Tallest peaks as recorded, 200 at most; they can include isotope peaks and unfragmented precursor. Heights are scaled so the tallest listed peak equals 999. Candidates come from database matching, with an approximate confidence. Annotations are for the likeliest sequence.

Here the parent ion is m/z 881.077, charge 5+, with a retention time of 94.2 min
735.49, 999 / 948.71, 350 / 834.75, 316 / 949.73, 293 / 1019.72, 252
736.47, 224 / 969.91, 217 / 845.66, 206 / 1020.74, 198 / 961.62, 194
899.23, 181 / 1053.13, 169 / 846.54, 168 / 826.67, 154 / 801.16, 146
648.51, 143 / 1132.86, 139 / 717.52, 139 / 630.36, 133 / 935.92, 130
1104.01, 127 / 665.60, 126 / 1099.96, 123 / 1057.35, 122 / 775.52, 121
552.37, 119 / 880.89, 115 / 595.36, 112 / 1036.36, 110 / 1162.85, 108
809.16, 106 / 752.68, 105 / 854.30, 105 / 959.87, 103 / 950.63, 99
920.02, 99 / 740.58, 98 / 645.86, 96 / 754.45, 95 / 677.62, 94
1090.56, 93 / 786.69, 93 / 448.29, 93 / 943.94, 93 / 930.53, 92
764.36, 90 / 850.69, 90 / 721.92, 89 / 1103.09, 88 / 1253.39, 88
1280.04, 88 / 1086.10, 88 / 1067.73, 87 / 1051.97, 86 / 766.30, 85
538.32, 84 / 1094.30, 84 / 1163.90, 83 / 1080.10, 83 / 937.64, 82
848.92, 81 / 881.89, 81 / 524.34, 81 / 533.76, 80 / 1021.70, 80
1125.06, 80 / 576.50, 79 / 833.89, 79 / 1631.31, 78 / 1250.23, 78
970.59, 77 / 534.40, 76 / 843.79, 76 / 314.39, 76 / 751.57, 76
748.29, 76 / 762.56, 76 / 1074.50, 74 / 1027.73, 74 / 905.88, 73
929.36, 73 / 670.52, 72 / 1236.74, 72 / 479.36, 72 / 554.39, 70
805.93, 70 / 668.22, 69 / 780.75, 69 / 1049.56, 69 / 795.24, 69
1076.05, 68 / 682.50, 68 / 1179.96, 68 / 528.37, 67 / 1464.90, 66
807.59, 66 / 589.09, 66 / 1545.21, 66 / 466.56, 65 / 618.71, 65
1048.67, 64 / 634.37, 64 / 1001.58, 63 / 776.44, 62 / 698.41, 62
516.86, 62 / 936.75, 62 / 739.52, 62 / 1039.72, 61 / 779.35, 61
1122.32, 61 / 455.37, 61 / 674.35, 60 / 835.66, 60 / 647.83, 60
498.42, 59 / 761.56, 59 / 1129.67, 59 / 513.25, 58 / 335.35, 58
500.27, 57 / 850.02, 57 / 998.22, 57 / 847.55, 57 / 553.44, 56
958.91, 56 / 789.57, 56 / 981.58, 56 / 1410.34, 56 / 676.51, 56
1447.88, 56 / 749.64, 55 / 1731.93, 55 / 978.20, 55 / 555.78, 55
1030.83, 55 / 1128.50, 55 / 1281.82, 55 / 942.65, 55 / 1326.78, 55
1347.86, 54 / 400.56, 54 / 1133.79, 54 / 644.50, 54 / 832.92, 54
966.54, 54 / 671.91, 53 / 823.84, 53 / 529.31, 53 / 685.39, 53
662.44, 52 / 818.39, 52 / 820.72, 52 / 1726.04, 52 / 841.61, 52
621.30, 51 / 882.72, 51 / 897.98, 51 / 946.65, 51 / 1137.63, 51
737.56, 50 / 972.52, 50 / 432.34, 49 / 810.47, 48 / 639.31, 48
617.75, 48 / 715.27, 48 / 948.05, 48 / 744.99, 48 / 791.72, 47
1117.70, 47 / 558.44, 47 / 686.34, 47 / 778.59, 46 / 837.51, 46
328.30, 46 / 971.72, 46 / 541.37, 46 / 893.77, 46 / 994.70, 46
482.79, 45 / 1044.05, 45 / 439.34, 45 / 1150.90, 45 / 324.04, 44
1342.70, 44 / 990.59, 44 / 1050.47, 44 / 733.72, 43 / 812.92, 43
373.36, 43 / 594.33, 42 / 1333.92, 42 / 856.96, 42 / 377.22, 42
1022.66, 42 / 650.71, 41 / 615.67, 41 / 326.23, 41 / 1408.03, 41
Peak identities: 314.39 (b3), 335.35 (y3), 448.29 (y4), 552.37 (b5), 553.44 (b5 isotope), 648.51 (y6), 665.60 (b6), 735.49 (y7), 736.47 (y7 isotope), 752.68 (y21^3), 778.59 (b7), 834.75 (y8), 948.71 (y9), 1019.72 (y10), 1020.74 (y10 isotope), 1132.86 (y11), 1133.79 (y11 isotope), 1162.85 (b11), 1163.90 (b11 isotope), 1464.90 (y13)
Sequence: LLSHTLLVTLAC[+57.0215]HLPNDFTPAVHASLDK[+57.0215]FLANVSTVLTSK
Confidence: 30%
Lower-ranked matches: LLSHTLLVTLAC[+57.0215]H[+57.0215]LPNDFTPAVHASLDKFLANVSTVLTSK 15%; LLSHTLLVTLAC[+57.0215]HLPND[+57.0215]FTPAVHASLDKFLANVSTVLTSK 10%; LLSHTLLVTLAC[+57.0215]HLPNDFTPAVH[+57.0215]ASLDKFLANVSTVLTSK 5%
Localization is not certain.
Neutral mass: 4400.349 Da

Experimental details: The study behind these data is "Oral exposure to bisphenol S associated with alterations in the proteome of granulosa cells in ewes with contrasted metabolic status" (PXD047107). The sample was taken from Ovis aries. The sample: strain: Ile-de-France; material: granulosa cells from preovulatory follicles; fraction: gel band 4. The digest was prepared with trypsin. The measurements were made on LTQ Orbitrap Velos. MS2 resolution: low (0.5 m/z tolerance).